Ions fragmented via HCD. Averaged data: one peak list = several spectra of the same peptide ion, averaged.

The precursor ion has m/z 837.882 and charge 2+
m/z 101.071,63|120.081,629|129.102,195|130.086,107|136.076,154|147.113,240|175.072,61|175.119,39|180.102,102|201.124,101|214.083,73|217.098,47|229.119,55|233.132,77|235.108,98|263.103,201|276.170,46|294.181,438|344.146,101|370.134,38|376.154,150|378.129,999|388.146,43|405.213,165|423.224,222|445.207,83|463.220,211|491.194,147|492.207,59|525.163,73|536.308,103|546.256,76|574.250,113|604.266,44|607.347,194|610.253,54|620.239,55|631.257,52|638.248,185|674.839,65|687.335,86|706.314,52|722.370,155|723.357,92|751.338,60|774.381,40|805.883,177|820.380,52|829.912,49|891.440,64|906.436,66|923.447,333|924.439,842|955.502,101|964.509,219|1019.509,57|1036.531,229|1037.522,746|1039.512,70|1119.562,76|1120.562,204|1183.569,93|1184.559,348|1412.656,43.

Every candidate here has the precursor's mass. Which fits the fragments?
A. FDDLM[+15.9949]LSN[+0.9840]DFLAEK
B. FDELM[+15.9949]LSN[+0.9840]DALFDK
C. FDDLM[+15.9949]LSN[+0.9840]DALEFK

C fits best.

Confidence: 0.99
Peak labels: 378.129: b3; 924.439: y8; 1037.522: y9; 120.081: immonium F; 294.181: y2; 1184.559: y10; 147.113: y1; 423.224: y3; 1120.562: y10-CH4SO; 263.103: b2; 129.102: y1-H2O; 607.347: y5; 638.248: b5; 805.883: precursor-CH4SO++; 405.213: y3-H2O; 722.370: y6; 376.154: internal DLM[+15.9949]; 574.250: b5-CH4SO; 130.086: y1-NH3; 536.308: y4; 201.124: internal LS; 344.146: internal DDL; 235.108: a2; 687.335: b6-CH4SO; 906.436: y8-H2O; 751.338: b6; 1019.509: y9-H2O; 620.239: b5-H2O; 229.119: internal DL; 610.253: a5; 276.170: y2-H2O; 1412.656: y12